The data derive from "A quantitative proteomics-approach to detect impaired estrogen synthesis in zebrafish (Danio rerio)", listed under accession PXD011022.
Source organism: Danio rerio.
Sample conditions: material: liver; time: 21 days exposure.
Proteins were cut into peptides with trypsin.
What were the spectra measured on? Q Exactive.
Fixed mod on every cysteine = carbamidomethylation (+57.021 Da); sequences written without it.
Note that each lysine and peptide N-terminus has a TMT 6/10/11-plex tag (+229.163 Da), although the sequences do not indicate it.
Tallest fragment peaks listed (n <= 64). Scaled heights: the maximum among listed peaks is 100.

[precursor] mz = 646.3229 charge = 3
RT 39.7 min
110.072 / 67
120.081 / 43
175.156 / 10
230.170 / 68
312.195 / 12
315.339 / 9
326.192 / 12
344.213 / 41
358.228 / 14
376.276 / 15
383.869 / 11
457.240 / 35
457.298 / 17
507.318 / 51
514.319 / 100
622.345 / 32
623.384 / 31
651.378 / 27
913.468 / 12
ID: NIGHFDCEIDMK - 99%
Modifications: only the fixed ones
Mass error: -6.2 ppm
Share of listed intensity explained: 91%
Cleavages seen: 8 of 11
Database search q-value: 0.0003
Protein match: adenosylhomocysteinase (ahcy, Q803T5)
Position in protein: 299-310
Precursor neutral mass: 1935.947 Da
Specificity: one end was not made by the enzyme
Order taken from the database: F5-D6, C7-I9
Interpreted peaks: imm H 110.072, imm F 120.081, cleaved tag 230.170, b(4)²⁺ 326.192, b(1) 344.213, y(1) 376.276, b(6)²⁺ 457.240, b(2) 457.298, y(2) 507.318, b(3) 514.319, y(3) 622.345, a(4) 623.384, b(4) 651.378, b(6) 913.468